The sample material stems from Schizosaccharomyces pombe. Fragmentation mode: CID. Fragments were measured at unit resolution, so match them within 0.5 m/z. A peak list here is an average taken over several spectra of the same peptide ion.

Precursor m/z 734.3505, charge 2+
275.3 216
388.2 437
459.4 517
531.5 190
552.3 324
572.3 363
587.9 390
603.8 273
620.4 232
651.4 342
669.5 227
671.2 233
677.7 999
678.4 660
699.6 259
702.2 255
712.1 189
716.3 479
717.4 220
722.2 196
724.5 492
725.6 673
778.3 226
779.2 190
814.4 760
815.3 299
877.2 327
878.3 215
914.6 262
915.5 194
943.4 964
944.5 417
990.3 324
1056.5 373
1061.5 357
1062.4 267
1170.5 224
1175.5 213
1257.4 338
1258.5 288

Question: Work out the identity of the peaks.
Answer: y10-H2O++ 620.4, y5 651.4, y11++ 677.7, precursor-H2O++ 725.6, y6 814.4, y6 13C 815.3, y7 943.4, y7 13C 944.5, y8 1056.5, y9 1170.5, y10 1257.4, y10 13C 1258.5

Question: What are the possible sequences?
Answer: LPSNLEYC[+57.0215]SWAK [near certain]

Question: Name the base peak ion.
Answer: Assignment for m/z 677.7: y11++, i.e. the last 11 residues (PSNLEYCSWAK), charge 2+.